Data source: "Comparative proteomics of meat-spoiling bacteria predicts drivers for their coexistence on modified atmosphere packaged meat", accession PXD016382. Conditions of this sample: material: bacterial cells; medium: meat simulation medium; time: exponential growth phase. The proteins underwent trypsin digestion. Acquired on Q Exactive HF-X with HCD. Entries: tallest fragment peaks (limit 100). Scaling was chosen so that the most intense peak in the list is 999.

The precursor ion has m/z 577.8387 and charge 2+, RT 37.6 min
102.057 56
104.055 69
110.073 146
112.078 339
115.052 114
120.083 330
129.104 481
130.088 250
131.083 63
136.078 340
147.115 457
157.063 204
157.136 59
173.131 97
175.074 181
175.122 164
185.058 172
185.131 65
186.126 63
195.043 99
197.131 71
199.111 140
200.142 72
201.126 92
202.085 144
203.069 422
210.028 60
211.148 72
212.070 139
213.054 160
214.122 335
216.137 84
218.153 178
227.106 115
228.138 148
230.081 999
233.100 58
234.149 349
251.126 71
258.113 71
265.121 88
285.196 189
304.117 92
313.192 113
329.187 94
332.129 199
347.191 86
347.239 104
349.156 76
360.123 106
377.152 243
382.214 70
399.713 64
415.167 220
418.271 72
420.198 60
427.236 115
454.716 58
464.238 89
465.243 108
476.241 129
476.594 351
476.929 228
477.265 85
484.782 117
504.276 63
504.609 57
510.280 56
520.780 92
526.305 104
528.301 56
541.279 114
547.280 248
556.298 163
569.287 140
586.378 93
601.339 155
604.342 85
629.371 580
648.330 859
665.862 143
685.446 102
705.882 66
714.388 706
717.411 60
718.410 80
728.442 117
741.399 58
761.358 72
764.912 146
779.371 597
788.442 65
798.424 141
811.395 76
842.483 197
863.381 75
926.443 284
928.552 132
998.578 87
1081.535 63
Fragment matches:
| m/z | ion |
|---|---|
| 129.104 | a1 |
| 130.088 | y1-NH3 |
| 147.115 | y1 |
| 186.126 | a2 |
| 214.122 | b2 |
| 285.196 | a3 |
| 313.192 | b3 |
| 418.271 | y4 |
| 427.236 | b4 |
| 526.305 | b5 |
| 629.371 | y6 |
| 728.442 | y7 |
| 842.483 | y8 |
| 998.578 | y10 |
Candidate sequences:
1. K(fo)GVNVPNASIK	90%
PTMs: formylation on K1; Mass error: +15.0 ppm; Matched intensity: 19%; Cleavages seen: 7 of 10; Taxon: Brochothrix thermosphacta; Observed mass: 1153.663 Da; Stretches of unproven order: P6-N7, A8-I10